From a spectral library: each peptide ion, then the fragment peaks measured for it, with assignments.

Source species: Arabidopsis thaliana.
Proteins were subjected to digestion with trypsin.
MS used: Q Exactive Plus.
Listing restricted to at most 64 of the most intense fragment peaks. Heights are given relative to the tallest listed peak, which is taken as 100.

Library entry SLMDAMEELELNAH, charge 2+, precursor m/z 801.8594
(173.128 100)(a2+) (201.123 63)(b2+) (156.077 33)(y1+)
(120.081 31) (454.241 31)(y4+) (954.448 29)(y8+)
(341.156 27)(y3+) (318.111 27)(internal MDA) (1085.493 24)(y9+)
(1271.554 23)(y11+) (583.284 22)(y5+) (247.074 20)(internal MD)
(696.367 18)(y6+) (825.410 18)(y7+) (129.102 17)
(136.076 17) (1156.529 14)(y10+) (357.179 14)(internal ELN)
(227.113 13)(y2+) (518.228 11)(b5+) (500.215 11)(b5-H2O+)
(159.091 11) (175.119 11) (1086.478 10)
(1402.588 10)(y12+) (183.149 9) (147.113 9)
(211.144 9) (369.177 9) (1333.678 9)
(216.097 9) (243.133 9)(internal EL) (130.065 8)
(228.134 8)(internal LN) (936.442 7)(y8-H2O+) (447.190 7)(b4+)
(429.179 7)(b4-H2O+) (229.118 6) (667.840 6)
(130.086 6) (667.342 6) (169.134 6)
(329.182 6) (807.394 6)(y7-H2O+) (287.141 5)
(565.273 5)(y5-H2O+) (183.112 5)(b2-H2O+) (387.134 5)
(470.260 5)(internal LELN) (490.234 5)(a5+) (197.128 5)
(390.133 5)(internal MEE) (219.079 5)(internal MD-CO) (772.414 5)
(699.384 5) (199.180 4) (556.247 4)
(215.139 4)(internal EL-CO) (227.175 4) (277.154 4)
(217.136 4) (818.324 4) (186.123 4)
(203.085 4)(internal AM)
How sure: 0.99